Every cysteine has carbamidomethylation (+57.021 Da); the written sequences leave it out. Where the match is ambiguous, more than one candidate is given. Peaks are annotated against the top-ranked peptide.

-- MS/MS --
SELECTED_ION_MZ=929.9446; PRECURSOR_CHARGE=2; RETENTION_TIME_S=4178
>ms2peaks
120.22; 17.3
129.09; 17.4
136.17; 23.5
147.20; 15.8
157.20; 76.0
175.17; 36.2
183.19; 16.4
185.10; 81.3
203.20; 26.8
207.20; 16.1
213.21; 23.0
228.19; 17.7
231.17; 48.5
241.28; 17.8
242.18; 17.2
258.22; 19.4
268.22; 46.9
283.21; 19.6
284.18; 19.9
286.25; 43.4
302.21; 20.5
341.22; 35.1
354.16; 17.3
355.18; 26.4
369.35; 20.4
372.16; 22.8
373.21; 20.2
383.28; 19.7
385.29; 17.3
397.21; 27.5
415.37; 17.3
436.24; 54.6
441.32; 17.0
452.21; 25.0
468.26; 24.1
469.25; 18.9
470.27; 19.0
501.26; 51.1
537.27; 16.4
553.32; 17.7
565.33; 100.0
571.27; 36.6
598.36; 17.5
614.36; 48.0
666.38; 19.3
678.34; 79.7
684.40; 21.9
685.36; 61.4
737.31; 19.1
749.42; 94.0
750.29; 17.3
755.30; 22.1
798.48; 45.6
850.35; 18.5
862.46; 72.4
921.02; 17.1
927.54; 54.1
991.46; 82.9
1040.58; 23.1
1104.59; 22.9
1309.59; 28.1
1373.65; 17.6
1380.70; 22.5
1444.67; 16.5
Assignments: {"565.33": "y4 or b6-H2O", "749.42": "y6", "991.46": "y8", "185.10": "b2", "678.34": "y5", "157.20": "a2", "862.46": "y7", "436.24": "y3", "268.22": "b3-H2O", "286.25": "b3", "175.17": "y1", "397.21": "b4-H2O", "468.26": "b5-H2O", "1104.59": "y9", "755.30": "b8", "258.22": "a3", "737.31": "b8-H2O", "850.35": "b9-H2O", "1373.65": "y12", "415.37": "b4", "750.29": "y6 iso1", "921.02": "precursor-H2O++", "1444.67": "y13"}
Interpretation: ALTEAN[Ammonia-loss]GDIELAIENM[Oxidation]R
Confidence: likely, 70%
Precursor neutral mass: 1857.875 Da

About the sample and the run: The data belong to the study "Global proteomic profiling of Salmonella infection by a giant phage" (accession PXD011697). Organism: Salmonella phage SPN3US. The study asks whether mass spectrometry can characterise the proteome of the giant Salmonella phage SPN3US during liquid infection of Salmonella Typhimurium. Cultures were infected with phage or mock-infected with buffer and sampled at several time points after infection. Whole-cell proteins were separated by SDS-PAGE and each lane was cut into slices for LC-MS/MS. Enzymatic digestion was performed using trypsin. Acquired on Orbitrap Fusion Lumos. Expect fragment mass errors of up to 0.5 m/z.